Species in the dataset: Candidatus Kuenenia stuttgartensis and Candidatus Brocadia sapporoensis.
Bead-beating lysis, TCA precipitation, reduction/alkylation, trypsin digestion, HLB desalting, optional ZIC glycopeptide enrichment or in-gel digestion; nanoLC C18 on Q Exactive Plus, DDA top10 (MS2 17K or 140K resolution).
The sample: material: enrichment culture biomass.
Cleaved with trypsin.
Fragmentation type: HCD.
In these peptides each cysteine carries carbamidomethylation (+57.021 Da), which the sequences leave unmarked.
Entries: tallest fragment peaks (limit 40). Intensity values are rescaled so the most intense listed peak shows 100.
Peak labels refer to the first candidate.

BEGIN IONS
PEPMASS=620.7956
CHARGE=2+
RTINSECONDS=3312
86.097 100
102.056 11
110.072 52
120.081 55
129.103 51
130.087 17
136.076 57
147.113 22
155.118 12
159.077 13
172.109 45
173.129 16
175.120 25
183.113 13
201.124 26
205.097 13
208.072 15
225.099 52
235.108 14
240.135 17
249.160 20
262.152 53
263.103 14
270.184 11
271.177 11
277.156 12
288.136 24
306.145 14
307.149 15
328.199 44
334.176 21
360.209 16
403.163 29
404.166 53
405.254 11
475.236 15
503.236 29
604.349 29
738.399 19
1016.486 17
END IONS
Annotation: -
Likeliest peptide: no peptide assigned